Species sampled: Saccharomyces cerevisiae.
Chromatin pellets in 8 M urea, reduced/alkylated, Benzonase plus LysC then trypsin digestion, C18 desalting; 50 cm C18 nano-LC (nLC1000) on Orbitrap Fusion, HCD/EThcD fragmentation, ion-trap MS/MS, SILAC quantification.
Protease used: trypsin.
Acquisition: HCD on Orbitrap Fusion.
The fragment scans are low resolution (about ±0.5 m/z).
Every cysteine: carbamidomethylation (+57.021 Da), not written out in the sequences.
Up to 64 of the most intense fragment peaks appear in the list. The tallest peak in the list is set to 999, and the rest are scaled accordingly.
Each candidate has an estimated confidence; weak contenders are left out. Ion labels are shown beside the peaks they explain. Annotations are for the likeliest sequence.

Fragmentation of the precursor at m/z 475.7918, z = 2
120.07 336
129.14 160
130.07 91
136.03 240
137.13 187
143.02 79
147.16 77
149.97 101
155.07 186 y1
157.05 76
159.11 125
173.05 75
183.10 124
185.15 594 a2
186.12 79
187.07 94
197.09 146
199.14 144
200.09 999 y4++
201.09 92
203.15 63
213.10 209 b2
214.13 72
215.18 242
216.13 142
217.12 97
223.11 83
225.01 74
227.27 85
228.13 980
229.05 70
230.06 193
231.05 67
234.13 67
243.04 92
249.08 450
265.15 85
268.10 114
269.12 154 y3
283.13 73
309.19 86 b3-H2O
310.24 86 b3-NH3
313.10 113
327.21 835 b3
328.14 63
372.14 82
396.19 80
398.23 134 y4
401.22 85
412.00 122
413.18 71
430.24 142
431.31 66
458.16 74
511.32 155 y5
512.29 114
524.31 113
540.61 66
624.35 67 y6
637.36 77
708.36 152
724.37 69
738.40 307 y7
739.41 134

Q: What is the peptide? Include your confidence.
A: VINLIEGGK[Label:13C(6)15N(2)]
Estimated confidence: 0.99
Next best: -

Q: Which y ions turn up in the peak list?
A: y1, y3, y4, y5, y6 and y7.